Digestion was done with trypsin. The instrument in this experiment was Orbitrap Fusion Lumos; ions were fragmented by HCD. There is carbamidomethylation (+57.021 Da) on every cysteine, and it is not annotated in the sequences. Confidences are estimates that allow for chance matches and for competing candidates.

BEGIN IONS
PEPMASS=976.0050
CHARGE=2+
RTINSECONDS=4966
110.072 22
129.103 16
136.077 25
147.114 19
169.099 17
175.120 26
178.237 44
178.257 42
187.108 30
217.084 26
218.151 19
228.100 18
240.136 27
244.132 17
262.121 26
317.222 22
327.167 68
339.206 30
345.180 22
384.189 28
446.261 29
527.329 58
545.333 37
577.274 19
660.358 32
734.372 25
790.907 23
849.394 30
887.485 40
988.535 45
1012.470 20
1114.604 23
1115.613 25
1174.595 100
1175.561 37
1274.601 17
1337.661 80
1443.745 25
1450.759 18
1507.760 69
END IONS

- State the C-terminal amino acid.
  Lysine, symbol K.

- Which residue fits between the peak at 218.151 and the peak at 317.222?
  They sit 99.071 apart, and that matches valine (V) (residue mass 99.068).

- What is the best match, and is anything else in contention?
  VSASVGLYGETGGIDVEVAK
Reliability: 99%

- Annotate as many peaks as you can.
  y1 at 147.114, y2 at 218.151, y3 at 317.222, y4 at 446.261, y5 at 545.333, y6 at 660.358, y9 at 887.485, y10 at 988.535, y12 at 1174.595, y13 at 1337.661, y14 at 1450.759, y15 at 1507.760, b2 at 187.108, b4 at 345.180, y1-H2O at 129.103, b2-H2O at 169.099, b3-H2O at 240.136, b4-H2O at 327.167, internal-SVG at 244.132, immonium Y at 136.077